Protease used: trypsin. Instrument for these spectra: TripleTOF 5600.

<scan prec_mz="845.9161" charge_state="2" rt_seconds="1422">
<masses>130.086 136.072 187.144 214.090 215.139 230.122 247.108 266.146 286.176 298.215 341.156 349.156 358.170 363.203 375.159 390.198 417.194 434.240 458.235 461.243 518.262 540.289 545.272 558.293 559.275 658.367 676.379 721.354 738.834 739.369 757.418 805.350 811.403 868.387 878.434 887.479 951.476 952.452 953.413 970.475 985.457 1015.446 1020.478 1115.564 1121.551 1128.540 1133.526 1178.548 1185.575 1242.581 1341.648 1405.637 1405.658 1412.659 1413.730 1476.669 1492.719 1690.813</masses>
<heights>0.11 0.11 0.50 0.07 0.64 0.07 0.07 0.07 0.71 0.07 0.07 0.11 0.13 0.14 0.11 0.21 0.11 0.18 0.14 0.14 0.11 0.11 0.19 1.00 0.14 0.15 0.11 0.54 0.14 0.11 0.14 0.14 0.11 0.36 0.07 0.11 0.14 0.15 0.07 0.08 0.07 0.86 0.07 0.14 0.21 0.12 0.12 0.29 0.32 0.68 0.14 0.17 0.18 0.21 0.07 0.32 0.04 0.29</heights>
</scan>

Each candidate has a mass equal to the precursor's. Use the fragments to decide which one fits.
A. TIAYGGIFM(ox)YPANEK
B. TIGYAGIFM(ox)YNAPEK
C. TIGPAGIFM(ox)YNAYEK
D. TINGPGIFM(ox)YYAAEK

A

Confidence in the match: probable
Labelled peaks:
  130.09 y1-NH3
  187.14 a2
  215.14 b2
  286.18 b3
  390.20 y3
  461.24 y4
  545.27 b6-H2O
  558.29 y5
  658.37 b7-H2O
  676.38 b7
  721.35 y6
  738.83 y13²⁺
  868.39 y7
  952.45 b9-H2O
  970.48 b9
  1015.45 y8
  1128.54 y9
  1133.53 b10
  1185.58 y10
  1242.58 y11
  1341.65 y12-CH4SO
  1405.64 y12
  1476.67 y13
  1690.81 parent